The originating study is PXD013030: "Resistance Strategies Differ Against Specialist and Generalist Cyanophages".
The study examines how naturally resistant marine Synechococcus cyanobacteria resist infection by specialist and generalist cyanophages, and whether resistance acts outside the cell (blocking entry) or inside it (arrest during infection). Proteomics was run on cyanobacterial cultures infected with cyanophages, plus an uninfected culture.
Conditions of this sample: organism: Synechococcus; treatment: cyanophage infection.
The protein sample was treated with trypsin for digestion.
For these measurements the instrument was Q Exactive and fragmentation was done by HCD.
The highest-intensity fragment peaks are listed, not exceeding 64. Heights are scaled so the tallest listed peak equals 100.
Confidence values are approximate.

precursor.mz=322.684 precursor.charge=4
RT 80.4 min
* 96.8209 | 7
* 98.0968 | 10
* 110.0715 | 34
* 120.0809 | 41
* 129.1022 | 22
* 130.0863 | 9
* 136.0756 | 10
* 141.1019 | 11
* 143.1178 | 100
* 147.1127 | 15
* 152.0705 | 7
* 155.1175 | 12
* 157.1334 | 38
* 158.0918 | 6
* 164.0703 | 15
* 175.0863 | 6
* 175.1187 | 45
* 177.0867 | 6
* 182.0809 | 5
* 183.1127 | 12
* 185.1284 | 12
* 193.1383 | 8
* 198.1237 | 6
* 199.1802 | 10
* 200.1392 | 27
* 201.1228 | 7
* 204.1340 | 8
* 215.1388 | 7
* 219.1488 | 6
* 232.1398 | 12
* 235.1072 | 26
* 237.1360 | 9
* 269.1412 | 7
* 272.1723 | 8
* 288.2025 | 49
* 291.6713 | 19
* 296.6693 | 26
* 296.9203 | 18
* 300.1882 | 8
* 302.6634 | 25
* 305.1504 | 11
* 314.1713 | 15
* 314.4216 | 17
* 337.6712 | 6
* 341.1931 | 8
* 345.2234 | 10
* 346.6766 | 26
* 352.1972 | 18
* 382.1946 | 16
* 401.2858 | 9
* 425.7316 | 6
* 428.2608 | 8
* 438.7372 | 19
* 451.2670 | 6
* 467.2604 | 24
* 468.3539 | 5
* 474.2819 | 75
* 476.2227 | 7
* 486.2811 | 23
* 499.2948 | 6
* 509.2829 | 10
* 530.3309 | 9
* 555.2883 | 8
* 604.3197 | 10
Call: NIAIIAHVDHGK
Conf.: 99%
Mods: none; Molecular formula: C57H94N18O16; Calculated monoisotopic mass: 1286.7095 Da; Bonds covered: 7 of 11; Measured neutral mass: 1286.707 Da; Stretches of unproven order: N1-I4, V8-D9
Fragment annotation:
- imm. H, 110.0715
- y1-18, 129.1022
- y1-17, 130.0863
- y1, 147.1127
- a2, 200.1392
- y2, 204.1340
- y5-18^2, 269.1412
- y6-18^2, 337.6712
- y3, 341.1931
- y6^2, 346.6766
- y7^2, 382.1946
- y8^2, 438.7372
- y5, 555.2883